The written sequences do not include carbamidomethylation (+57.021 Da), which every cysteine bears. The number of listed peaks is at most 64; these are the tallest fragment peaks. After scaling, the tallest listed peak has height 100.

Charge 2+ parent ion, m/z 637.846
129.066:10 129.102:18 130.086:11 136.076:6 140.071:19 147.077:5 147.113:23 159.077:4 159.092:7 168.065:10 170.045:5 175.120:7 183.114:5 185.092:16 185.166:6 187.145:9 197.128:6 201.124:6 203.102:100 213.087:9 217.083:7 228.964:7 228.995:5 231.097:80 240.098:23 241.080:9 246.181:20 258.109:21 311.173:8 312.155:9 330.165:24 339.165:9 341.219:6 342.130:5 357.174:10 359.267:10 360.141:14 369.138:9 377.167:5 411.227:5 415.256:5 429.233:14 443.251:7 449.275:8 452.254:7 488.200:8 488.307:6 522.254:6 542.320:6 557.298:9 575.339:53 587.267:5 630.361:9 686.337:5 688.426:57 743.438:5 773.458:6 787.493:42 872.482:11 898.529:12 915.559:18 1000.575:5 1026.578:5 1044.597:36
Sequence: TEEQVISEIVK [very high]
Chemical formula: C55H95N13O21
Calculated monoisotopic mass: 1273.6765 Da
Intensity explained: 73%
Cleavages seen: 9 of 10
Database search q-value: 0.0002
Peaks accounted for:
y_1-H2O	129.10
y_1-NH3	130.09
y_1	147.11
IS-H2O internal	183.11
IS internal	201.12
a_2	203.10
b_2-H2O	213.09
SE internal	217.08
b_2	231.10
EQ-H2O internal	240.10
y_2	246.18
EQ internal	258.11
ISE-H2O internal	312.16
ISE internal	330.17
QVI internal	341.22
b_3-H2O	342.13
y_3	359.27
b_3	360.14
VISE internal	429.23
ISEI internal	443.25
y_8-H2O^2+	449.28
b_4	488.20
y_4	488.31
y_5	575.34
b_5	587.27
y_6	688.43
y_7	787.49
y_8-NH3	898.53
y_8	915.56
y_9-H2O	1026.58
y_9	1044.60

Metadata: Experimental condition: organism: Metallosphaera javensis and Candidatus Micrarchaeota ARM-1; material: whole cells; treatment: co-culture with symbiont ARM-1. Cleavage enzyme: trypsin. Measured on Orbitrap Exploris 480 (HCD).